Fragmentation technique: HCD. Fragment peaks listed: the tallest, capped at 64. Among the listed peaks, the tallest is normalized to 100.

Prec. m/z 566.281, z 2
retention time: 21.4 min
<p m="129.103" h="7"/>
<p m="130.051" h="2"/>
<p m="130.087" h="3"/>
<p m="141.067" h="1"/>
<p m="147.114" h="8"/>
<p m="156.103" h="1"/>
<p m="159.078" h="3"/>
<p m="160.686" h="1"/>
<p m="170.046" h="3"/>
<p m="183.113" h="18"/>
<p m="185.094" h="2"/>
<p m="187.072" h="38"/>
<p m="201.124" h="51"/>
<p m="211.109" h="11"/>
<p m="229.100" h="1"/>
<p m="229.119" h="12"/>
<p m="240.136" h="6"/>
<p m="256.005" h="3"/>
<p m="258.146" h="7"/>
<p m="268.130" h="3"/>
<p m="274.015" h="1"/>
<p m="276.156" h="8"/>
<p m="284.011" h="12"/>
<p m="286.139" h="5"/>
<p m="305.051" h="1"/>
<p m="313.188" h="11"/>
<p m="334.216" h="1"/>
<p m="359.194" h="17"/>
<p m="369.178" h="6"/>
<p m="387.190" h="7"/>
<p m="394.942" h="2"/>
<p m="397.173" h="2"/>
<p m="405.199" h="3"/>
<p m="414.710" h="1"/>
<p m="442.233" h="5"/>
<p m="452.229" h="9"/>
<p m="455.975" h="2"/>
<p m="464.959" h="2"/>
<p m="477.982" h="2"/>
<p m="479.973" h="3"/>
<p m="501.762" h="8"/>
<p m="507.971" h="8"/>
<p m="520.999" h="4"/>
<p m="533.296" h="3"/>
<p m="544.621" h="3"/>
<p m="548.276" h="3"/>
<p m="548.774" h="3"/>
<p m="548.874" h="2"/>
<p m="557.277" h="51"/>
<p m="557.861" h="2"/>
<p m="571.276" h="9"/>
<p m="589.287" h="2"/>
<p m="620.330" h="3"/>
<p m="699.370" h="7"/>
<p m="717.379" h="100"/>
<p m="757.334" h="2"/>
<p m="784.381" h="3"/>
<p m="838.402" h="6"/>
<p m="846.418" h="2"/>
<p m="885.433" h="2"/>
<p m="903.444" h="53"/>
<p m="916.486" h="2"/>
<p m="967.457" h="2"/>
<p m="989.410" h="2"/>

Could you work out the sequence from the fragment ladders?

The precursor sits at m/z 566.281 with charge 2+, so the neutral mass is 1130.547 Da.

y ions read from the C-terminal end; the starting point is water plus a proton (19.018):
y1 147.114: +128.096 = K
y2 276.156: +129.042 = E
y3 405.199: +129.043 = E
y4 533.296: +128.097 = K
y5 620.330: +87.034 = S
y6 717.379: +97.049 = P
y7 846.418: +129.039 = E
y8 903.444: +57.026 = G
Intact peptide (MH+) less the final y ion: 228.11 = a gap that could be D + L/I, or E + V, or M + P

b series (read from the N-terminus; start 1.007, a proton):
b2 229.119: +228.112 = a gap that could be D + L/I, or E + V, or M + P
b3 286.139: +57.020 = G

What the steps support is <gap 228.112>GEPSKEEK; they leave the rest open.

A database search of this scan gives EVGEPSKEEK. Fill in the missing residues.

The gap of 228.112 is EV, calculated 228.111.
The peptide's calculated mass is 1130.546 Da.

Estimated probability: 0.99
Peak annotations: 717.379 (y(6)+); 903.444 (y(8)+); 557.277 (prec-H2O++); 201.124 (a(2)+); 187.072 (int. GE); 359.194 (y(6)++); 229.119 (b(2)+); 211.109 (b(2)-H2O+); 313.188 (int. PSK); 571.276 (int. PSKEE); 452.229 (y(8)++); 276.156 (y(2)+); 501.762 (y(9)++); 147.114 (y(1)+); 258.146 (a(3)+); 129.103 (y(1)-H2O+); 387.190 (y(3)-H2O+); 699.370 (y(6)-H2O+); 838.402 (b(8)-H2O+); 442.233 (int. EPSK); 286.139 (b(3)+); 620.330 (y(5)+); 268.130 (b(3)-H2O+); 533.296 (y(4)+); 405.199 (y(3)+); 130.087 (y(1)-NH3+); 159.078 (int. GE-CO); 846.418 (y(7)+); 397.173 (b(4)-H2O+); 185.094 (int. PS); 885.433 (y(8)-H2O+); 414.710 (y(7)-H2O++)